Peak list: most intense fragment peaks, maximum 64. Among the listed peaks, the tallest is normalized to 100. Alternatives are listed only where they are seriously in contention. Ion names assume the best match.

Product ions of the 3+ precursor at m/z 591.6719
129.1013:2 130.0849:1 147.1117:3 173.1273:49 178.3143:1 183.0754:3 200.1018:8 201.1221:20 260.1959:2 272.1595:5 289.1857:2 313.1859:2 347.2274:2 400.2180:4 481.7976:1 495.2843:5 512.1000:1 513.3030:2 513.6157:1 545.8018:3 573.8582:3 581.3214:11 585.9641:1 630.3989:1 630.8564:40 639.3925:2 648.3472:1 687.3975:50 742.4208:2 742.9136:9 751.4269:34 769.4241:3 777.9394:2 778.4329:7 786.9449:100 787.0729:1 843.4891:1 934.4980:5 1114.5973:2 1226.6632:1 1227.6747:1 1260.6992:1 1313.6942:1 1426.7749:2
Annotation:
147.1117  y1 +K
260.1959  y2 +L
347.2274  y3 +S
934.4980  y8
545.8018  y9++ +R
581.3214  y10++ +A
1260.6992  y11 +V
630.8564  y11++
687.3975  y12++ +I
751.4269  y13++ +Q
786.9449  y14++ +A
843.4891  y15++ +L
201.1221  b2 +SL
272.1595  b3 +A
400.2180  b4 +Q
513.3030  b5 +I
1426.7749  b13
129.1013  y1-H2O
130.0849  y1-NH3
742.4208  y13-H2O++
742.9136  y13-NH3++
777.9394  y14-H2O++
778.4329  y14-NH3++
173.1273  a2
200.1018  internal AQ
313.1859  internal LAQ
Best candidate: SLAQIVARPTFNQSLK
Probability: 99%
Lower-ranked matches: none found
Molecular formula: C79H133N23O23; Mass error: -0.3 ppm

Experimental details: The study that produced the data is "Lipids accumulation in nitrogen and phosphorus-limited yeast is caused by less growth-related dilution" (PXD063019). Species in the dataset: Yarrowia lipolytica and Rhodotorula toruloides. Sample conditions: strain: IFO0880; material: cells; method: label-free data-dependent acquisition, Orbitrap Fusion Lumos. The peptides result from digestion with trypsin. MS/MS fragmentation: HCD.